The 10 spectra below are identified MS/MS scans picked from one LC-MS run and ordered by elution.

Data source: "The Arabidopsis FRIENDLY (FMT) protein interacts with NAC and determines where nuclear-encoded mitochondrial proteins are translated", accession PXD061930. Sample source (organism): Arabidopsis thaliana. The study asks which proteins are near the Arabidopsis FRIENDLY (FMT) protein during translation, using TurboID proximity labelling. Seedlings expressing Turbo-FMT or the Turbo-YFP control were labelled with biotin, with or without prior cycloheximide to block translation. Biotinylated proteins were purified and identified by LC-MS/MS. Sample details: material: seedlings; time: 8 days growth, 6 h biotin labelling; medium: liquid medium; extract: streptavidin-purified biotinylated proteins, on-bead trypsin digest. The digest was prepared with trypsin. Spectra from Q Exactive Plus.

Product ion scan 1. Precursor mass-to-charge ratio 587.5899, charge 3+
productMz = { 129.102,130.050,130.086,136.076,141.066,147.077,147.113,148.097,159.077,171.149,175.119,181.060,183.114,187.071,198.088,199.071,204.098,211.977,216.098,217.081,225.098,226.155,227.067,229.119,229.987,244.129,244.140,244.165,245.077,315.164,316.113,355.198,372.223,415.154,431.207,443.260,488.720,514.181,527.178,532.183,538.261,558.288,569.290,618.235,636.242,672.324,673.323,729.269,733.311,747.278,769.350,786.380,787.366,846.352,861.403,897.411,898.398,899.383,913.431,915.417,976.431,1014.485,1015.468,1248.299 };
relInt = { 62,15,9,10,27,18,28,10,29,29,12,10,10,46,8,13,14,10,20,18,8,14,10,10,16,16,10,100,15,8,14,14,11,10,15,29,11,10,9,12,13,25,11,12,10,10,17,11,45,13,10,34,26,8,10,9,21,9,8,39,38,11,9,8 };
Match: ADESESQVENNDAQPK
Confidence: firm
Modified residues: none
Theoretical neutral mass: 1759.7497 Da
Error: -1.0 ppm
Cleavages seen: 12 of 15
Peak assignments: y2 (244.165), y1-H2O (129.102), b2 (187.071), y8 (915.417), y7 (786.380), a2 (159.077), y4 (443.260), y1 (147.113), y5 (558.288), y8-NH3 (898.398), int. SQ (216.098), int. ES (217.081), int. DE (245.077), y2-H2O (226.155), y3-NH3 (355.198), b3 (316.113), int. ES-H2O (199.071), b7 (747.278), b5 (532.183), y9 (1014.485), y3 (372.223), b7-H2O (729.269), b5-H2O (514.181), y7-NH3 (769.350), y6 (672.324), int. VE (229.119), int. NNDA (415.154), int. DE-H2O (227.067), y1-NH3 (130.086), y8-H2O (897.411), int. SQ-H2O (198.088), int. SQV (315.164), b8 (846.352)

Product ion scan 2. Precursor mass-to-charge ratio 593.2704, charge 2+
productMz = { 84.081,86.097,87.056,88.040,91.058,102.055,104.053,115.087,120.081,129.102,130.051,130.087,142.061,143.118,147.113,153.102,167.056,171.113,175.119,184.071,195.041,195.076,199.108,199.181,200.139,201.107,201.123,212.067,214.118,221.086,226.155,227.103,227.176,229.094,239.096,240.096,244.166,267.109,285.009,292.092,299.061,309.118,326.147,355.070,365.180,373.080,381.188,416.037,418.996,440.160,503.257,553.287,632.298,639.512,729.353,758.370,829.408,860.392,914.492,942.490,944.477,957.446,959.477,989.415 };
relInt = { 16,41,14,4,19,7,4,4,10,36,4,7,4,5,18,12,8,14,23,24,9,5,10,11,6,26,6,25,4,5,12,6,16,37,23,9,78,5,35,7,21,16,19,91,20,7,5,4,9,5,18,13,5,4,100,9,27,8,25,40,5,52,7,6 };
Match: NNPMPEGGVDR
Confidence: firm
Modified residues: none
Theoretical neutral mass: 1184.5244 Da
Error: +1.5 ppm
Cleavages seen: 6 of 10
Peak assignments: y7 (729.353), y9 (957.446), b2 (229.094), b2-NH3 (212.067), y1 (175.119), y7 2+ (365.180), b3 (326.147), y5 (503.257), b3-NH3 (309.118), a1 (87.056), y8 (860.392), imm E (102.055), b4-NH3 (440.160), y6 (632.298), imm M (104.053), int. GGV (214.118), imm D (88.040)

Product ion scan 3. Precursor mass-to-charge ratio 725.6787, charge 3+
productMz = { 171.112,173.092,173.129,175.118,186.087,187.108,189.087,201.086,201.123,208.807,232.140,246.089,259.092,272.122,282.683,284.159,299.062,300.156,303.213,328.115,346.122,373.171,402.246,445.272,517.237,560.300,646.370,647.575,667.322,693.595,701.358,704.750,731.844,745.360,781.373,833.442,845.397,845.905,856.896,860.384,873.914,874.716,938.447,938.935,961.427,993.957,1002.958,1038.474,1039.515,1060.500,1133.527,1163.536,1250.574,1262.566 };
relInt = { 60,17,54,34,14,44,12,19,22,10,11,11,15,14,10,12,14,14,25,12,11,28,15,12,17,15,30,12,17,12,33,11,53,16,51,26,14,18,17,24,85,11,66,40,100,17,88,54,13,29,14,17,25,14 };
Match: VAEEGQVEQTEEEREEKR
Confidence: firm
Modified residues: none
Theoretical neutral mass: 2174.0087 Da
Error: +2.5 ppm
Cleavages seen: 10 of 17
Peak assignments: y16 2+ (1002.958), y14 2+ (873.914), b2 (171.112), y17 2+ (1038.474), y11 2+ (731.844), y12 2+ (781.373), y1 (175.118), y2 (303.213), int. AE (201.086), y13 2+ 13C (845.905), y10 2+ (667.322), int. AE-CO (173.092), y16-H2O 2+ (993.957), int. EE (259.092), b3 (300.156), y13 2+ (845.397), int. GQ (186.087)

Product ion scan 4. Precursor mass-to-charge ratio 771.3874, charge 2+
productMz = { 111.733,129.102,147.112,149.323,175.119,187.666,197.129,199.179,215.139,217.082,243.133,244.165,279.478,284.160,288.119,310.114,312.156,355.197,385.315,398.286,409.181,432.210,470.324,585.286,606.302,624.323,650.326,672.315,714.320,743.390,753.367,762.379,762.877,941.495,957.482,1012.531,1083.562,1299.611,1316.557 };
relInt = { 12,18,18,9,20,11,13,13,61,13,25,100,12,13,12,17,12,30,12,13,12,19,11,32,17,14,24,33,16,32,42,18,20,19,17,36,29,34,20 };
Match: EISEAAKVEPDEPK
Confidence: firm
Modified residues: none
Theoretical neutral mass: 1540.7621 Da
Error: -1.2 ppm
Cleavages seen: 8 of 13
Peak assignments: y2 (244.165), a2 (215.139), y9 (1012.531), y5 (585.286), y3-H2O (355.197), y10 (1083.562), b2 (243.133), y12 2+ (650.326), parent-NH3 2+ (762.877), y8 (941.495), y1 (147.112), parent-H2O 2+ (762.379), y1-H2O (129.102), b9 (957.482), y6 (714.320), int. SE (217.082), b3-H2O (312.156), int. SEA (288.119)

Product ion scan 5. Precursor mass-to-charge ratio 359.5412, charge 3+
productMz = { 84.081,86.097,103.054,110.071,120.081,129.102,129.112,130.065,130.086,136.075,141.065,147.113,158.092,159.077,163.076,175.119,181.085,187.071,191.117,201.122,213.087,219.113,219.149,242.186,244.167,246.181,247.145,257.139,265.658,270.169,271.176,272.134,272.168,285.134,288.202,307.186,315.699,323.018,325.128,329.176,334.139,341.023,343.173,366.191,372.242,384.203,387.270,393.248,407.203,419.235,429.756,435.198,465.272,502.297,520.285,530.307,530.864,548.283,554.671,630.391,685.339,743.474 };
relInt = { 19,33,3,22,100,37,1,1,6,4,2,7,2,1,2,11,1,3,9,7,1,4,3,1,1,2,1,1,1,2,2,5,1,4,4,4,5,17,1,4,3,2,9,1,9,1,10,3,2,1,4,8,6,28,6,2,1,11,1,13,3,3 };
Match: FADLKDVIR
Confidence: firm
Modified residues: none
Theoretical neutral mass: 1075.6026 Da
Error: -0.8 ppm
Cleavages seen: 8 of 8
Peak assignments: imm F (120.081), imm L/I (86.097), y4 (502.297), imm K-NH3 (84.081), y5 (630.391), y1 (175.119), y3 (387.270), y6 2+ (372.242), a2 (191.117), y8 2+ (465.272), y5 2+ (315.699), b2 (219.113), y7 2+ (429.756), y2 (288.202), y5-NH3 2+ (307.186), int. AD (187.071), y6 (743.474), b3 (334.139), y1-NH3 (158.092), y2-NH3 (271.176), int. LK (242.186), imm R (129.112), int. AD-CO (159.077)
Likely also present: RDYLHFVK, charge 3, m/z 359.87; its peaks: y1 (147.113), y2 (246.181), b2 (272.134), y3 (393.248), b3 (435.198), y4 (530.307), b4 (548.283), b5 (685.339)

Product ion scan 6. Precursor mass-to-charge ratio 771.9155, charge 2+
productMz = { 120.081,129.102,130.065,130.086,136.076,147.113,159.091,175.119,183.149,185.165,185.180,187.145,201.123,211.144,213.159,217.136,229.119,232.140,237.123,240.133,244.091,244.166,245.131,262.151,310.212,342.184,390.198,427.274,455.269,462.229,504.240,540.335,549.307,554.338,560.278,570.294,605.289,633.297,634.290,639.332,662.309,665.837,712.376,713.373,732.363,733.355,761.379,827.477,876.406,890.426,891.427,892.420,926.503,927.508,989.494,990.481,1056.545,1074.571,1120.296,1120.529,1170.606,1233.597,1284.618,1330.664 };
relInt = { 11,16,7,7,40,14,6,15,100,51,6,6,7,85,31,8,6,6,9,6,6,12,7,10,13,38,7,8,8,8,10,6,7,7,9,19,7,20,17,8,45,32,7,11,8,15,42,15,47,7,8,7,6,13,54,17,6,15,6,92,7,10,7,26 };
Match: VLPIMLDVGTNNEK
Confidence: firm
Modified residues: none
Theoretical neutral mass: 1541.8123 Da
Error: +2.7 ppm
Cleavages seen: 11 of 13
Peak assignments: int. LP-CO (183.149), y10 (1120.529), int. LP (211.144), y9 (989.494), a2 (185.165), y8 (876.406), y6 (662.309), y7 (761.379), int. PIM (342.184), y12 2+ (665.837), b2 (213.159), y12 (1330.664), int. PIMLD (570.294), y1-H2O (129.102), y1 (147.113), b3 (310.212), y13-H2O 2+ (713.373), y4 (504.240), int. IM-CO (217.136), int. LPIM (455.269), int. IM (245.131), int. LD-CO (201.123), y1-NH3 (130.086), y5 (605.289), y3 (390.198), b5 (554.338), int. NE (244.091), int. LD (229.119)

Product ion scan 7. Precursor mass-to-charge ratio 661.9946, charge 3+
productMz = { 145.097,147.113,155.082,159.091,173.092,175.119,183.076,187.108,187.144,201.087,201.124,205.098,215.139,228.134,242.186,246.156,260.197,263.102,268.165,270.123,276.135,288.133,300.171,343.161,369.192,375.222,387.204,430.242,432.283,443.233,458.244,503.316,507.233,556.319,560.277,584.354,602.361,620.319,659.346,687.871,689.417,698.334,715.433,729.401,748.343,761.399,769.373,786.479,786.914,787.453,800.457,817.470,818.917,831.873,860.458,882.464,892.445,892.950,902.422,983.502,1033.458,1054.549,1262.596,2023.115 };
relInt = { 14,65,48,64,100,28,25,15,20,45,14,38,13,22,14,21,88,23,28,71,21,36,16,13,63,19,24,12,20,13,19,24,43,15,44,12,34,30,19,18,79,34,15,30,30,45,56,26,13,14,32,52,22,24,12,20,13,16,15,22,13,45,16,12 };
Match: EAFDFRPGMM(+15.99)AINLDLK
Confidence: good
Not ruled out: EAFDFRPGM(+15.99)MAINLDLK (speculative)
Modified residues: oxidation on M10
Theoretical neutral mass: 1982.9594 Da
Error: +1.3 ppm
Cleavages seen: 9 of 16
Peak assignments, taking the likeliest candidate: a2 (173.092), y2 (260.197), y1 (147.113), b2 (201.087), y13 2+ (761.399), b6-H2O (748.343), y13-CH4SO 2+ (729.401), y7 (786.479), b2-H2O (183.076), y14 2+ (818.917), y3 (375.222), y12 2+ (687.871), y15 2+ 13C (892.950), y6 (715.433), b8-H2O (902.422), y2-H2O (242.186), y14-CH4SO 2+ (786.914), int. NLD (343.161), b9-H2O (1033.458), y15 2+ (892.445)

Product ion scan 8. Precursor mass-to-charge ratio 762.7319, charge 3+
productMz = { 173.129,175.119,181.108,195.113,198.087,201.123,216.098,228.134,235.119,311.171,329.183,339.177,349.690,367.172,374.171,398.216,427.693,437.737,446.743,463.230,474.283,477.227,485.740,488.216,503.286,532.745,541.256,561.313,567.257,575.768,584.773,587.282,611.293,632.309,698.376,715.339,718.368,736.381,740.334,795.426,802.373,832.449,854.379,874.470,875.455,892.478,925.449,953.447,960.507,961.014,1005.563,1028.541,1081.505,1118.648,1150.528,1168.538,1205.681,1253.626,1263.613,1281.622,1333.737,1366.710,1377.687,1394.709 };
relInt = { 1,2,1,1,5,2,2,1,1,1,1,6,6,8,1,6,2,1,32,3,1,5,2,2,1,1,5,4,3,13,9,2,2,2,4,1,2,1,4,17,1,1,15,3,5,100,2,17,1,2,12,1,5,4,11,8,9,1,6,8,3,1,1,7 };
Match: ASAHPFENVQSLLPPHSWLR
Confidence: firm
Modified residues: none
Theoretical neutral mass: 2285.1705 Da
Error: +1.5 ppm
Cleavages seen: 14 of 19
Peak assignments: y7 (892.478), y7 2+ (446.743), b9 (953.447), y6 (795.426), b8 (854.379), b11-H2O 2+ (575.768), y8 (1005.563), b11-H2O (1150.528), y10 (1205.681), b11 2+ (584.773), b11 (1168.538), b4 (367.172), b12 (1281.622), b13 (1394.709), y6 2+ (398.216), y5 2+ (349.690), a4 (339.177), b12-H2O (1263.613), y7-NH3 (875.455), int. QS-H2O (198.087), b10 2+ (541.256), b9 2+ (477.227), b10 (1081.505), y5 (698.376), y4 (561.313), b7 (740.334), y9 (1118.648), y11 (1333.737), y7-H2O (874.470), b8 2+ (427.693), y1 (175.119), int. QS (216.098), int. PFEN (488.216), int. PFENV (587.282), int. PPHSWL (718.368), b12-H2O 2+ (632.309), a9 (925.449), int. SL (201.123), y16 2+ 13C (961.014), b6 (611.293), int. VQ (228.134), int. SL-CO (173.129), int. QSL-H2O (311.171), int. HP (235.119), a12 (1253.626), y8 2+ (503.286), int. PFENVQ (715.339), a13 (1366.710), int. PFE (374.171), b13-NH3 (1377.687), y7-H2O 2+ (437.737), y16 2+ (960.507), y3 (474.283), b10-NH3 2+ (532.745), int. PP (195.113), int. QSL (329.183)

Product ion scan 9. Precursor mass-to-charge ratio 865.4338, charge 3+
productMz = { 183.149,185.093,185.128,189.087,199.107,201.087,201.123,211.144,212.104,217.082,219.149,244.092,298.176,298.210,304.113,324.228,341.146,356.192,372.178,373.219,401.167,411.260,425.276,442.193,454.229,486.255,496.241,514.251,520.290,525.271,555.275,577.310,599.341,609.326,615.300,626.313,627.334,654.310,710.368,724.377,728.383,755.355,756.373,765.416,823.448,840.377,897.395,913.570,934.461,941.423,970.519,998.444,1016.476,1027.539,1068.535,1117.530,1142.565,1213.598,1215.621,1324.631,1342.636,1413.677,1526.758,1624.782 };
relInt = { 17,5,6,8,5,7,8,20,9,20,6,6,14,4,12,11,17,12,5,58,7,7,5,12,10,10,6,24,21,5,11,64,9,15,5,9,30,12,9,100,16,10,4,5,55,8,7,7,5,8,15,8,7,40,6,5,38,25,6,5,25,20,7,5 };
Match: SESPIITPNELAEADGFVFGFPTR
Confidence: firm
Modified residues: none
Theoretical neutral mass: 2593.2700 Da
Error: +3.7 ppm
Cleavages seen: 18 of 23
Peak assignments: y6 (724.377), y5 (577.310), y3 (373.219), y7 (823.448), y9 (1027.539), y10 (1142.565), b6 (627.334), y12 (1342.636), y11 (1213.598), b5 (514.251), y4 (520.290), b2 (217.082), y13 (1413.677), int. PI (211.144), int. PI-CO (183.149), int. PNE (341.146), b7 (728.383), y8 (970.519), b6-H2O (609.326), int. SPI (298.176), int. TPNE (442.193), int. PNELAE (654.310), y3-NH3 (356.192), b3 (304.113), int. PII (324.228), int. PNEL (454.229), a5 (486.255), int. PN (212.104), b7-H2O (710.368), a6 (599.341), a2 (189.087), int. AE (201.087), y14 (1526.758), b4 (401.167), int. SPII (411.260), int. LA (185.128), b5-H2O (496.241), int. NE (244.092), y12-H2O (1324.631), int. TP (199.107), int. PIIT (425.276), b16 (1624.782), int. SP (185.093), int. PNELA (525.271)

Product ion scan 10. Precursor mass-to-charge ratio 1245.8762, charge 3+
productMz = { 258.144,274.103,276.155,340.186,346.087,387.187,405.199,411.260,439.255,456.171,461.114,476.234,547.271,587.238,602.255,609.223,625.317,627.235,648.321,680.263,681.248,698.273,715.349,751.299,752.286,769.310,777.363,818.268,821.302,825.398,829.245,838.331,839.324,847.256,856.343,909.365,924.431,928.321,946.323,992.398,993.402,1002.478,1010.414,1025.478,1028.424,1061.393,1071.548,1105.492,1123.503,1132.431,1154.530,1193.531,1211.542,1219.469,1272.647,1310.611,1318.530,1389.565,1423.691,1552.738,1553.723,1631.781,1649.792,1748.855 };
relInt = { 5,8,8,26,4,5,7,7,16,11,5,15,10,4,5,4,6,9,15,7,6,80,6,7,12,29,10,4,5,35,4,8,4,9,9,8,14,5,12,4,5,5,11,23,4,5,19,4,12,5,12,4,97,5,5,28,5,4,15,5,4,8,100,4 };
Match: (-17.03)-QASGEGNAASATIQEEDDDDVPELVGETFETAAEEK
Confidence: firm
Modified residues: cyclisation to pyroglutamate on the N-terminus
Theoretical neutral mass: 3734.6079 Da
Error: -0.3 ppm
Cleavages seen: 21 of 35
Peak assignments: y15 (1649.792), y11 (1211.542), b8 (698.273), y15 2+ (825.398), b9 (769.310), y12 (1310.611), int. PEL (340.186), y9 (1025.478), int. VPEL (439.255), y6 (648.321), y4 (476.234), y13 (1423.691), y8 (924.431), b13-H2O (1123.503), b9-NH3 (752.286), y10 (1154.530), b5 (456.171), b12-H2O (1010.414), y7 (777.363), y5 (547.271), b7 (627.235), b10 (856.343), b10-H2O (838.331), y15-H2O (1631.781), b11-H2O (909.365), int. SGE (274.103), y2 (276.155), y3 (405.199), b8-H2O (680.263), b9-H2O (751.299), int. PELVGE (625.317), b8-NH3 (681.248), int. DDDD (461.114), y2-H2O (258.144), y3-H2O (387.187), y14 (1552.738), b7-H2O (609.223), int. DDD (346.087), b12 (1028.424), y16 (1748.855), y11-H2O (1193.531)